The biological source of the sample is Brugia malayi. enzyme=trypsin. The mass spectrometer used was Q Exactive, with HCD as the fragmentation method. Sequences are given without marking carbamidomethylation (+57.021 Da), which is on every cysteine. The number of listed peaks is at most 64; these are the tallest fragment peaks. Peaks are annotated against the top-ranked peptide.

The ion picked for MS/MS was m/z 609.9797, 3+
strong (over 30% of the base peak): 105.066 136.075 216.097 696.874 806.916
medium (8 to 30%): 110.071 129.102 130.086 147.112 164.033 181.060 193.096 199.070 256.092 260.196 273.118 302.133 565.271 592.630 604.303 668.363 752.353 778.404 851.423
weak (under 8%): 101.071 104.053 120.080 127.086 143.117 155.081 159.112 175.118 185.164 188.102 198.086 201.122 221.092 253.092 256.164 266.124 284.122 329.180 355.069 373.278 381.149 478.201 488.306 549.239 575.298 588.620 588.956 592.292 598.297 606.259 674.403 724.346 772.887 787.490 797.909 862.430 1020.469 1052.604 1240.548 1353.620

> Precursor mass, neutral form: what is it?
1826.917 Da, calculated as (m/z − 1.00728) × 3.

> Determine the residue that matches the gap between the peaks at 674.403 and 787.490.
The gap is 113.087, which matches leucine or isoleucine (L/I), residue mass 113.084.

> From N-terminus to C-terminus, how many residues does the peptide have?
Peptide length = 17 residues.

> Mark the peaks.
101.071 (imm Q); 110.071 (imm H); 127.086 (GP-28 internal); 129.102 (y1-18); 130.086 (y1-17); 136.075 (imm Y); 147.112 (y1); 155.081 (GP internal); 188.102 (a2); 193.096 (GY-28 internal); 198.086 (b2-18); 199.070 (b2-17); 201.122 (IS internal); 216.097 (b2); 221.092 (GY internal); 253.092 (DH internal); 256.092 (b3-17); 260.196 (y2); 266.124 (HQ internal); 273.118 (b3); 284.122 (PAD internal); 302.133 (SVD internal); 329.180 (QIS internal); 373.278 (y3); 381.149 (DHQ internal); 488.306 (y4); 549.239 (PADHQ internal); 604.303 (prec-17^3); 668.363 (y12^2); 674.403 (y6); 696.874 (y13^2); 778.404 (y14^2); 787.490 (y7); 797.909 (y15-18^2); 806.916 (y15^2); 862.430 (y16-17^2); 1052.604 (y9)

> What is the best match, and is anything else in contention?
SQGYGPADHQISVDILK
Probability: 99%
Close rivals: none close

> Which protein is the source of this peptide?
Sex-regulated protein janus-B (bma-phip-1.2, A0A0H5SAA7), residues 85 to 101.

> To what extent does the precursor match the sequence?
The calculated m/z comes out at 609.9794, for an error of +0.5 ppm.

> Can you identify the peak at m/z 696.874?
Peak at m/z 696.874, assigned y13^2: the last 13 residues (GPADHQISVDILK), charge 2+.